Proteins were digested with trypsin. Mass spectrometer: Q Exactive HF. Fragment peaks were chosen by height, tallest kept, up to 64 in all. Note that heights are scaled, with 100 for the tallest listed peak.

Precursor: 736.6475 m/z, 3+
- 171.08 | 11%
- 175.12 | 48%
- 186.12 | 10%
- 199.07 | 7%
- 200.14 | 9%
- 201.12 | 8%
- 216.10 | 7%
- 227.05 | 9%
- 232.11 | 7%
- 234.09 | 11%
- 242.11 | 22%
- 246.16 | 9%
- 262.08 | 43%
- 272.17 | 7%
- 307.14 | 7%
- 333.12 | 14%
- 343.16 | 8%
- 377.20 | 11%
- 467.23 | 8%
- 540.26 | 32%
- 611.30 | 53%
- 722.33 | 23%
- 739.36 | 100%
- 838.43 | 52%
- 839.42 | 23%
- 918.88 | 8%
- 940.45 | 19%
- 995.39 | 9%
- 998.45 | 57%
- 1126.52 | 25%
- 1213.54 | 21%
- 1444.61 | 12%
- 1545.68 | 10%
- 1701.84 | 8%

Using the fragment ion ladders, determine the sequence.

From precursor m/z 736.6475 and charge 3+, the neutral mass comes to 2206.921 Da.

Beginning at water plus a proton (19.018), read the y ions from the C-terminus:
y1 175.12: +156.10 = R
y2 246.16: +71.04 = A
y3 377.20: +131.04 = M
y4 540.26: +163.06 = Y
y5 611.30: +71.04 = A
y6 739.36: +128.06 = Q
y7 838.43: +99.07 = V
y8 998.45: +160.02 = C(+57.02)
y9 1126.52: +128.07 = Q
y10 1213.54: +87.02 = S
y12 1444.61: +231.07 = a mass that would fit A + C(+57.02)
y13 1545.68: +101.07 = T
The last y ion falls 662.25 short of MH+, which corresponds to a stretch that the mass alone does not identify

We read the b series from the N-terminus, starting from a proton (1.007):
b2 262.08: +261.07 = a mass that would fit C(+57.02) + T, or M(+15.99) + N
b3 333.12: +71.04 = A
b? 995.39: +662.27 = a stretch that the mass alone does not identify

Across the two ladders, b 333.12 to the complement of y 1545.68: 330.14 = a stretch that the mass alone does not identify

Sequence with mass gaps: (261.07 Da)A(330.14 Da)T(231.07 Da)SQC[Carbamidomethyl]VQAYMAR.

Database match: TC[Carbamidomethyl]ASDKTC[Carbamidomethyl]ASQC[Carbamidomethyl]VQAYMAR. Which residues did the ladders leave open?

261.07 = TC[Carbamidomethyl] (calculated 261.078)
330.14 = SDK (calculated 330.154)
231.07 = C[Carbamidomethyl]A (calculated 231.068)
Its calculated mass is 2206.923 Da, and the precursor gives 2206.921.

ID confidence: 99%
Peak labels: 739.36 = y6, 998.45 = y8, 611.30 = y5, 838.43 = y7, 175.12 = y1, 262.08 = b2, 540.26 = y4, 1126.52 = y9, 722.33 = y6-NH3, 1213.54 = y10, 333.12 = b3, 1444.61 = y12, 234.09 = a2, 377.20 = y3, 1545.68 = y13, 246.16 = y2, 995.39 = b9, 216.10 = int. SQ